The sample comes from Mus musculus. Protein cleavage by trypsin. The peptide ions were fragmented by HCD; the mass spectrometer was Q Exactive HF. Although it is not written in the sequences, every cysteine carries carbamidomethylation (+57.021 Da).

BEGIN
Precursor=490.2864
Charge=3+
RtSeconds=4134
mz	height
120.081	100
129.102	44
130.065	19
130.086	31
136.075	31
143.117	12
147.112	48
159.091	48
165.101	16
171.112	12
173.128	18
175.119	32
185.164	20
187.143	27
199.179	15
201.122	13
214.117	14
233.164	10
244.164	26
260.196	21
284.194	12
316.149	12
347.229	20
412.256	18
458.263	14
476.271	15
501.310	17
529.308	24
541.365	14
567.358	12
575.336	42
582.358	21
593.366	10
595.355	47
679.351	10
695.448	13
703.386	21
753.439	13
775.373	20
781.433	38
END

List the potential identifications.
* VIRPEWIVESIK - 99%

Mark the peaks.
129.102 is y1-H2O, 130.086 is y1-NH3, 147.112 is y1, 159.091 is Imm-W, 185.164 is a2, 260.196 is y2, 316.149 is internal VES, 347.229 is y3, 458.263 is y4-H2O, 476.271 is y4, 567.358 is a5, 575.336 is y5, 595.355 is b5, 753.439 is a6, 781.433 is b6

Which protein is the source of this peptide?
DNA repair protein REV1 (Rev1, Q920Q2), residues 108 to 119.

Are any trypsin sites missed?
There are none.

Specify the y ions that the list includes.
y1, y2, y3, y4 and y5.